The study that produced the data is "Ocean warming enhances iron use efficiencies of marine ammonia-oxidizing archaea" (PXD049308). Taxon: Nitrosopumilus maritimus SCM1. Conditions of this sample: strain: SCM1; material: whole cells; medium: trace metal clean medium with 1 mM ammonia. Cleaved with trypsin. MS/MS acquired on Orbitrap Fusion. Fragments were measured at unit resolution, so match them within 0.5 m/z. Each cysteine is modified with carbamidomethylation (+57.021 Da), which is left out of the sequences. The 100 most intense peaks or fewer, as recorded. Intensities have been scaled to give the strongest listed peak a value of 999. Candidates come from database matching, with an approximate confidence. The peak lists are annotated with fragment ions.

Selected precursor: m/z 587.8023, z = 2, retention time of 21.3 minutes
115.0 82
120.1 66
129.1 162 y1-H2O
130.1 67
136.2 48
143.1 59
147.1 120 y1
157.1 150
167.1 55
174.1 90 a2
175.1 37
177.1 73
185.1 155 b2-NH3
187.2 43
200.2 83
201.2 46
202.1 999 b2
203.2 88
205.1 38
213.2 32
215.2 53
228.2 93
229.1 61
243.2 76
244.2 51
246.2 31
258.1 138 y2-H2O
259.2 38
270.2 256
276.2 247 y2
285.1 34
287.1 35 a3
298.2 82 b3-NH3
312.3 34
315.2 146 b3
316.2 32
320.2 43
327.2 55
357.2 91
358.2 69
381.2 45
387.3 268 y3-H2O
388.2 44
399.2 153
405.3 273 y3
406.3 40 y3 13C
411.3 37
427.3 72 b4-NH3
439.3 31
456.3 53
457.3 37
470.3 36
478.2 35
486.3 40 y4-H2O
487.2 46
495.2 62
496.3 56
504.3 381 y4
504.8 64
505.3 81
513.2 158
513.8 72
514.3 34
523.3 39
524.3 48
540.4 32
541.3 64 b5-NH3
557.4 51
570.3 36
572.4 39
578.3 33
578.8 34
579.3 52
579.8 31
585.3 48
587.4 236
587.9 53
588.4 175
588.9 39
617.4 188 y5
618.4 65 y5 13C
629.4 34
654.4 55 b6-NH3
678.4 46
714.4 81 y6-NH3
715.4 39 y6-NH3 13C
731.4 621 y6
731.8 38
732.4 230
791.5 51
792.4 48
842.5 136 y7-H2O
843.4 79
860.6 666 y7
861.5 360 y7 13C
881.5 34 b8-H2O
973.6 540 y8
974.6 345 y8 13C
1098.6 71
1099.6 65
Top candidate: SNLENLVEEK
Chance of being right: 99%
Mass error: +2.0 ppm; Intensity explained: 58%; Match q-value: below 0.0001; Protein: Histidine kinase (Nmar_0189, A9A1W4); Residues: 358-367; Protein's organism: Nitrosopumilus maritimus; Stretches of unproven order: S1-N2